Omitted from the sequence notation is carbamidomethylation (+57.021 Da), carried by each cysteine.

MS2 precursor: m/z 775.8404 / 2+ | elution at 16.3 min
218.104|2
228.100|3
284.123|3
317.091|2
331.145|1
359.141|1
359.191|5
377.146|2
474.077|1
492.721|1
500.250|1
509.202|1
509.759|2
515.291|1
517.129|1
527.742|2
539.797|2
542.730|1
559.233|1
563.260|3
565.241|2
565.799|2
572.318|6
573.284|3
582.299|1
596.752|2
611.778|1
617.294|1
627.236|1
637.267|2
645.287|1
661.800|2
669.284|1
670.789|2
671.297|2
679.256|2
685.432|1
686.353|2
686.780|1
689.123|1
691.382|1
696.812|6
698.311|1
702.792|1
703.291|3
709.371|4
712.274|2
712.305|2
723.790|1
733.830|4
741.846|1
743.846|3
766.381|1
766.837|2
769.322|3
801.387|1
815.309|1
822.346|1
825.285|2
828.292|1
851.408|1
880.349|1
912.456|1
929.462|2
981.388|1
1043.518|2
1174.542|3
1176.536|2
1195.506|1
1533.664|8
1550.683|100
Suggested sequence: SASMMNGYHGRPDK (0.90)
Modified residues: none | Chemical formula: C63H99N21O21S2 | Theoretical neutral mass: 1549.6766 Da | Precursor mass error: -6.7 ppm | Matched intensity: 61% | Source protein: Long-chain-fatty-acid--CoA ligase (CCNA_03292, A0A0H3CCX6) | Residues: 363-376
Ion assignments: [(1550.683, "parent"), (572.318, "y5"), (696.812, "y12++"), (359.191, "y3"), (709.371, "y6"), (228.100, "b3-H2O"), (1174.542, "y10"), (596.752, "b11++"), (929.462, "y8"), (1043.518, "y9"), (377.146, "b4"), (766.837, "parent-H2O++"), (679.256, "b7"), (825.285, "b8-NH3"), (645.287, "b12++"), (515.291, "y4"), (359.141, "b4-H2O"), (702.792, "b13++")]

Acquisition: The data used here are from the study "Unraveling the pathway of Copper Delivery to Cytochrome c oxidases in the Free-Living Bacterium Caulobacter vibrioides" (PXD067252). Biological source: Caulobacter vibrioides NA1000. Sample conditions: strain: NA1000; material: whole cells. Protease for the digest: trypsin. MS instrument: timsTOF Pro.